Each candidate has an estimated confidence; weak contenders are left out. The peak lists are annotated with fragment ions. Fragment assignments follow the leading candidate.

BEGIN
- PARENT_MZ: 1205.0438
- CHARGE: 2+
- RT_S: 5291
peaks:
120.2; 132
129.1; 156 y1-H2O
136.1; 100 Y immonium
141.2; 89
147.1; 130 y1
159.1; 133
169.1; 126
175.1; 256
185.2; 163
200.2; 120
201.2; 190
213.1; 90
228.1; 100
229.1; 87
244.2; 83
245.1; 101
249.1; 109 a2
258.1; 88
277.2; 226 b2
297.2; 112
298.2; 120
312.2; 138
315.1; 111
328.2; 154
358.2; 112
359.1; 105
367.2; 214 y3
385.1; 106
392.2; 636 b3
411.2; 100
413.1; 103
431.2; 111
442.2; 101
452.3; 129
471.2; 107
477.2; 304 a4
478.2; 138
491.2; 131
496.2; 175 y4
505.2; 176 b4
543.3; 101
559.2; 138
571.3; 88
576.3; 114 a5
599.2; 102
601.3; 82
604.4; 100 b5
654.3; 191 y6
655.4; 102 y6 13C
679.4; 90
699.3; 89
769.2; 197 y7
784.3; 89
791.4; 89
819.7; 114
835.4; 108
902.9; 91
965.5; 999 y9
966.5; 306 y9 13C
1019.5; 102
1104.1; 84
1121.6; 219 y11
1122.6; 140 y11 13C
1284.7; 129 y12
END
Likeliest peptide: FEDIVMDSSTYGVPVDSAEGYK
Estimated probability: 99%
Molecular formula: C106H157N23O39S | Monoisotopic mass: 2408.0730 Da | Share of listed intensity explained: 49% | Cleavages seen: 12 of 21 | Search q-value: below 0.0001

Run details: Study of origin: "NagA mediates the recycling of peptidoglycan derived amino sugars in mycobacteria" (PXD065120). This one is from Mycolicibacterium smegmatis. The protease used was trypsin. Acquisition instrument: Orbitrap Fusion. Fragments were measured at unit resolution, so match them within 0.5 m/z.